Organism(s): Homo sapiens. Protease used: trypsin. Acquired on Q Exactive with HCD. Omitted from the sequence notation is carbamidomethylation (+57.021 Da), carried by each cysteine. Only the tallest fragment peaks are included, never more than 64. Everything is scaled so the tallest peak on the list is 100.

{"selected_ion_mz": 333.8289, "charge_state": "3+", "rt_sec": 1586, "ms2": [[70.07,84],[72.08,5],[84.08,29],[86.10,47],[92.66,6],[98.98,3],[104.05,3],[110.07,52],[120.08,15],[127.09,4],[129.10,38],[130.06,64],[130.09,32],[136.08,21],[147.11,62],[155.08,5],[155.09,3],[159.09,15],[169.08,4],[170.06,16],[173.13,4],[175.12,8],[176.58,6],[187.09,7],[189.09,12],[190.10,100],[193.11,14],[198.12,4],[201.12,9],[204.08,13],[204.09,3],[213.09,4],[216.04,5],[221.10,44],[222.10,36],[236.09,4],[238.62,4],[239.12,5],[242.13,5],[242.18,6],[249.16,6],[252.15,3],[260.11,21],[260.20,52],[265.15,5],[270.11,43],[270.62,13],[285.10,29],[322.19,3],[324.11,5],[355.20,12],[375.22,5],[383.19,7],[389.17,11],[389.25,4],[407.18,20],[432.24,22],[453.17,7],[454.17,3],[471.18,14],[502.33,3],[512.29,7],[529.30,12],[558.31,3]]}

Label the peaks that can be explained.
147.11 (y1); 260.20 (y2); 375.22 (y3); 432.24 (y4); 529.30 (y5); 265.15 (y5 2+); 285.10 (b2); 471.18 (b3); 236.09 (b3 2+); 129.10 (y1-H2O); 130.09 (y1-NH3); 242.18 (y2-H2O); 221.10 (b2-CH4SO); 407.18 (b3-CH4SO); 453.17 (b3-H2O); 127.09 (int. PG-CO); 155.08 (int. PG); 270.11 (int. PGD); 383.19 (int. PGDI); 70.07 (Imm-P); 84.08 (Imm-K-NH3); 86.10 (Imm-L/I); 104.05 (Imm-M); 110.07 (Imm-H); 159.09 (Imm-W)

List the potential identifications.
HM[+15.9949]WPGDIK
Posterior probability: 98%